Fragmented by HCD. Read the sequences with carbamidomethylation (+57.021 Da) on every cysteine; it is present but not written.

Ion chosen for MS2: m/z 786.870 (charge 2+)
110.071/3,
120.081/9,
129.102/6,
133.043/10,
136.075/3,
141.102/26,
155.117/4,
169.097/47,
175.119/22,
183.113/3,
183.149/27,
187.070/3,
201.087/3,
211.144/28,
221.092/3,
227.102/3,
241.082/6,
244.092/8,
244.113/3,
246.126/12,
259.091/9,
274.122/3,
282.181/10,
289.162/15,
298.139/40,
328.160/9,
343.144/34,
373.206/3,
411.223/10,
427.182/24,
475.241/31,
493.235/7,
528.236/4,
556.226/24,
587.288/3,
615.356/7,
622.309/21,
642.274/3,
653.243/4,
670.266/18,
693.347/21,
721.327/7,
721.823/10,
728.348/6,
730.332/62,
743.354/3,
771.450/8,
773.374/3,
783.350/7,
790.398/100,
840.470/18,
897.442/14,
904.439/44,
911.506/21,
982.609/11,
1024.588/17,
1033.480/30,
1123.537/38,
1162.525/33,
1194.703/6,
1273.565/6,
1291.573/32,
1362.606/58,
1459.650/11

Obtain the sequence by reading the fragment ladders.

The precursor ion (m/z 786.870, charge 2+) has a neutral mass of 1571.725 Da.

Here is the y series, read from the C-terminus and starting from water plus a proton (19.018):
y1 175.119: +156.101 = R
y2 289.162: +114.043 = N
y3 475.241: +186.079 = W
y4 622.309: +147.068 = F
y5 693.347: +71.038 = A
y6 790.398: +97.051 = P
y7 904.439: +114.041 = N
y8 1033.480: +129.041 = E
y9 1162.525: +129.045 = E
y10 1291.573: +129.048 = E
y11 1362.606: +71.033 = A
y12 1459.650: +97.044 = P
From the final y ion to the full peptide (MH+): 113.08 = L/I

b series, N-terminal end first, starting from the mass of a proton (1.007):
b2 211.144: +210.137 = a gap (could be L/I + P, in either order)
b3 282.181: +71.037 = A
b4 411.223: +129.042 = E
b? 783.350: +372.127 = a stretch of undetermined residues

With a calculated mass of 1571.737 Da, IPAEEENPAFWNR is the matched peptide. The masses do not tell L from I, so that choice is not read from the ladders.

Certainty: strong
Annotated peaks: immonium F 120.081 | internal PA-CO 141.102 | internal PA 169.097 | y_1 175.119 | a_2 183.149 | internal AE 201.087 | b_2 211.144 | internal EE-H2O 241.082 | internal EN 244.092 | internal EE 259.091 | b_3 282.181 | y_2 289.162 | internal PAE 298.139 | b_4 411.223 | internal PAEE 427.182 | y_3 475.241 | internal PAEEE 556.226 | y_4 622.309 | internal PAEEEN 670.266 | y_5 693.347 | y_12-H2O++ 721.327 | y_12-NH3++ 721.823 | y_12++ 730.332 | y_6-NH3 773.374 | b_7 783.350 | y_6 790.398 | y_7 904.439 | y_8 1033.480 | y_9 1162.525 | y_10-H2O 1273.565 | y_10 1291.573 | y_11 1362.606 | y_12 1459.650